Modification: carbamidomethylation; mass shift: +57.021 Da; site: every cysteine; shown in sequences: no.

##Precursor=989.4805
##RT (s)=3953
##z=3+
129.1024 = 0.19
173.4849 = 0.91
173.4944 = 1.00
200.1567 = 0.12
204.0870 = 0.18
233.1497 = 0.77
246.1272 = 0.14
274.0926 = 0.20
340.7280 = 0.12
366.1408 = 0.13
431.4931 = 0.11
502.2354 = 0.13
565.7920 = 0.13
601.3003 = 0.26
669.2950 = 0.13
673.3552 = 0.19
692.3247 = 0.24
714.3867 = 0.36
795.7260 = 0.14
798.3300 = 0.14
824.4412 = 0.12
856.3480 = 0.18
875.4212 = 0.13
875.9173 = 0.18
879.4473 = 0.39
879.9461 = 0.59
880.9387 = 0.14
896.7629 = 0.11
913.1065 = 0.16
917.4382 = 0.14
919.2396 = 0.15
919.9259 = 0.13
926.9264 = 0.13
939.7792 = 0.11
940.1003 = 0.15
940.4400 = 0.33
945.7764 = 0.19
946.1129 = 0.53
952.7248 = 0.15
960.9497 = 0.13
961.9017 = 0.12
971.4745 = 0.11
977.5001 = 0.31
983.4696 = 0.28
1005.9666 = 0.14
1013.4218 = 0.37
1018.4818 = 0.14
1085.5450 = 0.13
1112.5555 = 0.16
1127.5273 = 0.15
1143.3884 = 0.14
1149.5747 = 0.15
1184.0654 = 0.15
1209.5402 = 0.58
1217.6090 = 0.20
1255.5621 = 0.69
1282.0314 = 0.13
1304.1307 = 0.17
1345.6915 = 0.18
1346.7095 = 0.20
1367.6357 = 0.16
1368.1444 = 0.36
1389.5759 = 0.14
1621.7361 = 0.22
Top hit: CIVEVISDTLSKPSPMPVSQECFETL - good
Modifications: only the fixed ones | Molecular formula: C128H208N30O44S3 | Monoisotopic mass: 2965.4123 Da | Matched intensity: 42% | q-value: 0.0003 | Protein's organism: Homo sapiens | Specificity: one end was not made by the enzyme | Residues the ladder does not order: C1-E4, S7-S11, P13-M16, P17-V18, S19-Q20, C22-E24, T25-L26
Marked peaks: 233.1497 is y2, 669.2950 is y5, 798.3300 is y6, 1013.4218 is y8, 1209.5402 is y10, 1621.7361 is y14, 875.4212 is y15²⁺, 502.2354 is b4, 601.3003 is b5, 714.3867 is b6, 1217.6090 is b11, 1345.6915 is b12, 673.3552 is b12²⁺, 879.4473 is b16²⁺, 977.5001 is b18²⁺, 1149.5747 is b21²⁺, 1367.6357 is b24²⁺, 1112.5555 is b10-H2O, 246.1272 is a2, 983.4696 is precursor-H2O³⁺, 875.9173 is y15²⁺ M+1, 879.9461 is b16²⁺ M+1, 1368.1444 is b24²⁺ M+1

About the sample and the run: The analysed material came from Homo sapiens. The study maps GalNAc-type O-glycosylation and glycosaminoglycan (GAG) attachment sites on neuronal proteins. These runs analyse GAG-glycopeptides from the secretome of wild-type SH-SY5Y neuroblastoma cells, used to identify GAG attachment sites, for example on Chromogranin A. Conditions of this sample: strain: SH-SY5Y; material: conditioned culture medium (secretome); genotype: wild type; medium: serum-free RPMI. Protein digestion was performed with trypsin. Instrument = Orbitrap Fusion; fragmentation = HCD.